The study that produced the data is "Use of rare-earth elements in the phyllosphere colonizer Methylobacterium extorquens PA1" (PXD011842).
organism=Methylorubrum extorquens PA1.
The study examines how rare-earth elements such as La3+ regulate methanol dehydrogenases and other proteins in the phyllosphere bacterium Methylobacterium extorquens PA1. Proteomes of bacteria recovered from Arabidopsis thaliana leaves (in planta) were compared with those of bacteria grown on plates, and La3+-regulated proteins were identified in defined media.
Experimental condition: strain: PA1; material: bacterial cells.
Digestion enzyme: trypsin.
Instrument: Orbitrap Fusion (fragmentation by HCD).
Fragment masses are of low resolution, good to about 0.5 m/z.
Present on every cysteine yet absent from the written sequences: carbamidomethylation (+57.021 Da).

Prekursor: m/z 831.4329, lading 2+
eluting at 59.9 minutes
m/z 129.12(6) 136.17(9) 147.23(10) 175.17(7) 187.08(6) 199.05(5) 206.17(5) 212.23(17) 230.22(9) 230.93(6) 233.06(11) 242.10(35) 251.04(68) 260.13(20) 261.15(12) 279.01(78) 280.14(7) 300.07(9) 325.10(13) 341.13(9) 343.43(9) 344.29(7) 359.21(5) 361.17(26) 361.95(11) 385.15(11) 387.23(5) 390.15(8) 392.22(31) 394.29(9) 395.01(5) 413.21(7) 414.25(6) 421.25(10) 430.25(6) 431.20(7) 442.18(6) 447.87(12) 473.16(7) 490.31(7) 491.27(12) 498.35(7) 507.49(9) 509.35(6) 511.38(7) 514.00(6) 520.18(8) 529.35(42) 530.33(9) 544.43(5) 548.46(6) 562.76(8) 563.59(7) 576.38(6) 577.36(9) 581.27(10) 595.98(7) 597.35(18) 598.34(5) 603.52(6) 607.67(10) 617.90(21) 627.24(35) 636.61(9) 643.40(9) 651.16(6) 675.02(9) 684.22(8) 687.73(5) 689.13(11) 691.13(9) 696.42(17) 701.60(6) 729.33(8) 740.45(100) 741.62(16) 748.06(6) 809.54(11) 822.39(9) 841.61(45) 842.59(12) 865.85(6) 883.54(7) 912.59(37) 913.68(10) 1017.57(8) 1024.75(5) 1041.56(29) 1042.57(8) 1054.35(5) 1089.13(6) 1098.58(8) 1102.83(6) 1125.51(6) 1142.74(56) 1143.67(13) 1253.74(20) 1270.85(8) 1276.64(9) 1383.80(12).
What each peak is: 147.23 y1 +K, 260.13 y2 +L, 361.17 y3 +T, 529.35 y5 +PA, 643.40 y6 +N, 740.45 y7 +P, 841.61 y8 +T, 421.25 y8 2+, 912.59 y9 +A, 1041.56 y10 +E, 1142.74 y11 +T, 1270.85 y12 +Q, 1383.80 y13 +I, 279.01 b2 +MF, 392.22 b3 +I, 520.18 b4 +Q, 129.12 y1-H2O, 242.10 y2-H2O, 511.38 y5-H2O, 1125.51 y11-NH3, 1253.74 y12-NH3, 251.04 a2, 822.39 parent-H2O 2+, 530.33 y5 isotope, 741.62 y7 isotope, 842.59 y8 isotope, 913.68 y9 isotope, 1042.57 y10 isotope, 1143.67 y11 isotope
ID: MFIQTEATPNPATLK
Posterior probability: 99%
PTMs: none | Cleavages seen: 12 of 14 | Order taken from the database: M1-F2, P11-A12